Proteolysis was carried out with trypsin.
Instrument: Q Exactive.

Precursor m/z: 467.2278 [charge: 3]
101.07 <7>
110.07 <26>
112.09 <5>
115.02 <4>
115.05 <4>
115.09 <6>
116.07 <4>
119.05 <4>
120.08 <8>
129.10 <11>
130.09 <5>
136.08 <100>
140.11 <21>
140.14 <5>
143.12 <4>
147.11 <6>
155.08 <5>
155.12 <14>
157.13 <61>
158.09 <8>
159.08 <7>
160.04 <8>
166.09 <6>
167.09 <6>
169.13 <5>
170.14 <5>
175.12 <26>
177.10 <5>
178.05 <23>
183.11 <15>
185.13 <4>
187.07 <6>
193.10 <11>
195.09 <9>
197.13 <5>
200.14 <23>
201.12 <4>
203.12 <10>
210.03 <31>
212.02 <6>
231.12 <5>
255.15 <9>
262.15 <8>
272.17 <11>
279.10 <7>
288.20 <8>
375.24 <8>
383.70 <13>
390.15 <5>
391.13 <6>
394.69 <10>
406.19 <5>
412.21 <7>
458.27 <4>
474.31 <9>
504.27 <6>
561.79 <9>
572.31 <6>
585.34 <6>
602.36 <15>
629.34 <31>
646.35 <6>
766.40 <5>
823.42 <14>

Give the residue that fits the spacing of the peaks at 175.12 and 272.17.
gap=97.05; residue=proline (P); residue mass=97.05

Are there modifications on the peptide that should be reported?
No, none to report.

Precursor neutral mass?
Neutral mass: 1398.662 Da; formula: (m/z − 1.00728) × 3.

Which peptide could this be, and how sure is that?
GGYDALGHGNSVPR, probability 99%

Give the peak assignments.
136.08 (Imm-Y), 629.34 (y6), 110.07 (Imm-H), 175.12 (y1), 823.42 (y8), 383.70 (y7 2+), 272.17 (y2), 255.15 (y2-NH3), 561.79 (y11 2+), 158.09 (y1-NH3), 412.21 (y8 2+), 504.27 (y10 2+), 572.31 (y5), 766.40 (y7), 112.09 (Imm-R-NH3), 115.05 (b2), 458.27 (y4)

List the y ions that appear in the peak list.
y1, y2, y4, y5, y6, y7, y8, y10 and y11.